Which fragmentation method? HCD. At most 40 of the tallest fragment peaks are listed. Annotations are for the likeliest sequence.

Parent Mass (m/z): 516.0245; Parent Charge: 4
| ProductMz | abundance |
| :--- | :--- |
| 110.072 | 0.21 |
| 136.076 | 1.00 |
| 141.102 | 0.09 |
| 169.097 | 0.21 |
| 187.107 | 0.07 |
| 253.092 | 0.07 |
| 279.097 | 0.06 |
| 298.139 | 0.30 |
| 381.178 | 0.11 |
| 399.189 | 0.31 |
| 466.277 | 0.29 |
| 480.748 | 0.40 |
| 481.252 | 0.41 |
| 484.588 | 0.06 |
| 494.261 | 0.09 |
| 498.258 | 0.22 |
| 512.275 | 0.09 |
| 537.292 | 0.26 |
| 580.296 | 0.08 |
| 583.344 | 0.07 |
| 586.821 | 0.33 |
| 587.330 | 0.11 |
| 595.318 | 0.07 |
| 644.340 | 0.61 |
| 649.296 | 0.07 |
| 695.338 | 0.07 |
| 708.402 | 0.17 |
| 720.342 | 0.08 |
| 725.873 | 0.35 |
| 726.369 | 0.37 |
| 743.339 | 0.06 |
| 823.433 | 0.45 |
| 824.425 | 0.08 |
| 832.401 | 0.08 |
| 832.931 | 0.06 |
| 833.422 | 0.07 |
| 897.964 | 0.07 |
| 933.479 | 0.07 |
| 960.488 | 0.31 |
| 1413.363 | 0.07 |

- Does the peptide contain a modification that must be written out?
  No modification to report.

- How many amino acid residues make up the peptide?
  It contains 17 residues.

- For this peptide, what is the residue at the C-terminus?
  Lysine, written K.

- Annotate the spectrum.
  136.076 imm(Y)
644.340 y10++
823.433 y6+
481.252 y7++ 13C
480.748 y7++
726.369 y11++ 13C
725.873 y11++
586.821 y9++
960.488 y7+
399.189 internal PAET
298.139 internal PAE
466.277 y3+
537.292 y8++
498.258 b5+
110.072 imm(H)
169.097 internal PA
708.402 y5+
141.102 internal PA-CO
512.275 internal PAETL
824.425 y13-NH3++
595.318 y4+
253.092 internal HD
279.097 internal YD
832.931 y13++

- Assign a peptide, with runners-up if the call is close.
  VPAETLYDVLHDIEYRK
Probability: 0.99

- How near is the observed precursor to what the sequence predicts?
  Compared with the calculated m/z (516.0217), the error amounts to +5.3 ppm.